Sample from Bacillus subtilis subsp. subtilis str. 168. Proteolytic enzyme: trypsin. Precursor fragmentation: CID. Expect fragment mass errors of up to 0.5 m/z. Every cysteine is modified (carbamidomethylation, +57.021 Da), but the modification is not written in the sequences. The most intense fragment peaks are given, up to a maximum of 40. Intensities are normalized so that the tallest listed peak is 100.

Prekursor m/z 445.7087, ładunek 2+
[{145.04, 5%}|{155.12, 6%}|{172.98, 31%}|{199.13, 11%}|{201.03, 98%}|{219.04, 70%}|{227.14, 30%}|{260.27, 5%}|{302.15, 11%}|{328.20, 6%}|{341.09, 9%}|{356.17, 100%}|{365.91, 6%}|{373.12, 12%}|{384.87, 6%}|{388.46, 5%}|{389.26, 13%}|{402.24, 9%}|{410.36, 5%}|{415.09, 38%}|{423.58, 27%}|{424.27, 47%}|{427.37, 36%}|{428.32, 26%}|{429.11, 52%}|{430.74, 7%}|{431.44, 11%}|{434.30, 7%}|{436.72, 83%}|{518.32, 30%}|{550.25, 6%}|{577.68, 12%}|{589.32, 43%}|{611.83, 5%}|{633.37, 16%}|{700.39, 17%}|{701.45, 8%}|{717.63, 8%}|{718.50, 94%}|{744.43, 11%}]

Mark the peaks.
260.27 → y2
389.26 → y3
518.32 → y4
589.32 → y5
718.50 → y6
172.98 → b1
302.15 → b2
373.12 → b3
744.43 → b6
700.39 → y6-H2O
145.04 → a1
436.72 → parent-H2O++
701.45 → y6-H2O 13C

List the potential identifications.
[Carbamyl]-EEAEELK
Match confidence: good, 85%

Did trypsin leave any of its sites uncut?
No missed cleavages.

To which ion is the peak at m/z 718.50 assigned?
m/z 718.50 corresponds to y6, i.e. the last 6 residues (EAEELK), charge 1+.

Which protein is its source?
Large ribosomal subunit protein bL12 (rplL, P02394), residues 104 to 110.

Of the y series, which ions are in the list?
y2, y3, y4, y5 and y6.